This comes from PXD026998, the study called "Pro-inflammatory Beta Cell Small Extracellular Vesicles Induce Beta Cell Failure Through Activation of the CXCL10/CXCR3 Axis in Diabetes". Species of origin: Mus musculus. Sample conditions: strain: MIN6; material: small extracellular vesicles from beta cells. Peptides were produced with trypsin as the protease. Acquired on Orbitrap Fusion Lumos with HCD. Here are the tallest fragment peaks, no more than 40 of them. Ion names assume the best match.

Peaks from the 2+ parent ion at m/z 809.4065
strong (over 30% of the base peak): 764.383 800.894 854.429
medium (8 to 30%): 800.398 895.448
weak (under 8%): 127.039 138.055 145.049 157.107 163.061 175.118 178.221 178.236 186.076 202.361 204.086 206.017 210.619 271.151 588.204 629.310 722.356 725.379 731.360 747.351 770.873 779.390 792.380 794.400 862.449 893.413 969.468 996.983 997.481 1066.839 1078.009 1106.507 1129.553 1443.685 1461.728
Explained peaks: 175.118 (y1); 725.379 (y5); 854.429 (y6); 969.468 (y7); 1106.507 (y8); 731.360 (y11++); 271.151 (b2); 764.383 (b6); 893.413 (b7); 1129.553 (b9); 629.310 (b10++); 1443.685 (b11); 722.356 (b11++); 157.107 (y1-H2O); 747.351 (b6-NH3); 800.398 (p-H2O++); 800.894 (p-NH3++)
Candidates, best first:
1) RNQLHDEVHQWR (confidence 99%)
Chemical formula: C69H104N26O20 | Calculated monoisotopic mass: 1616.7920 Da | Error: +4.0 ppm | Matched intensity: 72% | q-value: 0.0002 | Protein's organism: Mus musculus | Observed mass: 1616.798 Da | Residues whose order the peaks leave open: Q3-L4, V8-H9